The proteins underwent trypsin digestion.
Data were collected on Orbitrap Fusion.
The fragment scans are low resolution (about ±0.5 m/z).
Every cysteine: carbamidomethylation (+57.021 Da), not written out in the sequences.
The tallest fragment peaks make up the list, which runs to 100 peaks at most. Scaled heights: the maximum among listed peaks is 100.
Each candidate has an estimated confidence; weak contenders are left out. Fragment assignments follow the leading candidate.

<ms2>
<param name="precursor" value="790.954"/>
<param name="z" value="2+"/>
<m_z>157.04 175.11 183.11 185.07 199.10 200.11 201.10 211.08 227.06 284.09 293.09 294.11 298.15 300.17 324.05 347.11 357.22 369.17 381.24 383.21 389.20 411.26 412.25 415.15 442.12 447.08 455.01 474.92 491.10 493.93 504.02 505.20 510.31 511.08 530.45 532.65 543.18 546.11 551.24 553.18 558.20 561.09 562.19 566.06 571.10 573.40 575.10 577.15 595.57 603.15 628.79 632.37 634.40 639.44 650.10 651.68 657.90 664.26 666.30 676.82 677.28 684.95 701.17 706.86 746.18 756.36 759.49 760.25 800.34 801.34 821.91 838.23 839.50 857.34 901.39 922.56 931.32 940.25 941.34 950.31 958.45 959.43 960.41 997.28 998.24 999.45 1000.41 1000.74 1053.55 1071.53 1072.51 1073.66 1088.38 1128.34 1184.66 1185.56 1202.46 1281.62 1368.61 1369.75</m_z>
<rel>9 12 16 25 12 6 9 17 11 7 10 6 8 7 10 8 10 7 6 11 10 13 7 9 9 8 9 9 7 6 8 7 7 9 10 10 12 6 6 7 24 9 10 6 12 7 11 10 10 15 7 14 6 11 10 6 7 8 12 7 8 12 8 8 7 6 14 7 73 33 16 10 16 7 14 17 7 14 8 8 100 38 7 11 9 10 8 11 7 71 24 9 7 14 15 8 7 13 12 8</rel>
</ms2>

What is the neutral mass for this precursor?
Take the m/z, subtract 1.00728, multiply what remains by 2, and you get 1579.893 Da.

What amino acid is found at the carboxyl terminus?
Arginine (R)

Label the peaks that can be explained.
[(175.11, "y1 +R"), (389.20, "y3 +TI"), (575.10, "y5 +GE"), (800.34, "y7 +PQ"), (901.39, "y8 +T"), (958.45, "y9 +G"), (1071.53, "y10 +L"), (1184.66, "y11 +I"), (1281.62, "y12 +P"), (1368.61, "y13 +S"), (684.95, "y13²⁺"), (300.17, "b3 +VIS"), (510.31, "b5 +PI"), (157.04, "y1-H2O"), (558.20, "y5-NH3"), (1053.55, "y10-H2O"), (185.07, "a2"), (369.17, "a4"), (801.34, "y7 13C"), (959.43, "y9 13C"), (1072.51, "y10 13C"), (1185.56, "y11 13C"), (1369.75, "y13 13C")]

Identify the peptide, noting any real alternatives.
1) VISPILGTPQGETIR	99%